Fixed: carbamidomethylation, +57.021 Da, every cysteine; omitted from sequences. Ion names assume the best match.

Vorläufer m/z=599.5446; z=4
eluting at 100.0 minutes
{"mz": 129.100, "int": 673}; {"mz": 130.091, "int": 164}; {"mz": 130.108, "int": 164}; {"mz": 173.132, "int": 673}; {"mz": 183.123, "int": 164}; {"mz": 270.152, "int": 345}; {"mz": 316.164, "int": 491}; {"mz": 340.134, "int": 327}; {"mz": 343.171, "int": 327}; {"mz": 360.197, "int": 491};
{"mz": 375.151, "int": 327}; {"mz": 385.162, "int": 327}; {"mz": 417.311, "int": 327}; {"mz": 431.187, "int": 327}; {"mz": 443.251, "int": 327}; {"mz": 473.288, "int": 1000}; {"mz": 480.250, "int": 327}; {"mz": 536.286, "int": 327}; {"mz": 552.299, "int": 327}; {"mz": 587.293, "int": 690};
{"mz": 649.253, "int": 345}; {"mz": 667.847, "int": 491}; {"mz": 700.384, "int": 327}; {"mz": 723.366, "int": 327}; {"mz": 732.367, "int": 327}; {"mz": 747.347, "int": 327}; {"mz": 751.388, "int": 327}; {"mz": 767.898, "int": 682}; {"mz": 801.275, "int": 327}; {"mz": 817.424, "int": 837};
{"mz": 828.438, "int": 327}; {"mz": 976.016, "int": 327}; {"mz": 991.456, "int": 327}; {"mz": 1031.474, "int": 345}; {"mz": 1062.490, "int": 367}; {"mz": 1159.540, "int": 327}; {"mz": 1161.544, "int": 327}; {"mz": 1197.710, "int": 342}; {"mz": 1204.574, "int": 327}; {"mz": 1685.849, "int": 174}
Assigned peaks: 360.197: y3; 473.288: y4; 667.847: y11^2; 732.367: y12^2; 767.898: y13^2; 817.424: y14^2; 649.253: b6; 343.171: y3-17; 991.456: y8-17; 1062.490: y9-17; 723.366: y12-18^2
Proposed peptide: SLDMDSIVAEVRAQYEDIANR
Estimated confidence: highly likely, 90%
Modified residues: none; Molecular formula: C100H163N29O37S; Theoretical neutral mass: 2394.1485 Da; Bond coverage: 7 of 20

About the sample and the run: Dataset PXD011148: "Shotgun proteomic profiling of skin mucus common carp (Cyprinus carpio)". Species of origin: Cyprinus carpio. Sample conditions: material: skin mucus; treatment: Ichthyophthirius multifiliis exposure by cohabitation; time: 9 days post-exposure; group: exposed 9 days. Proteins were subjected to digestion with trypsin. Mass spectrometer used: TripleTOF 5600.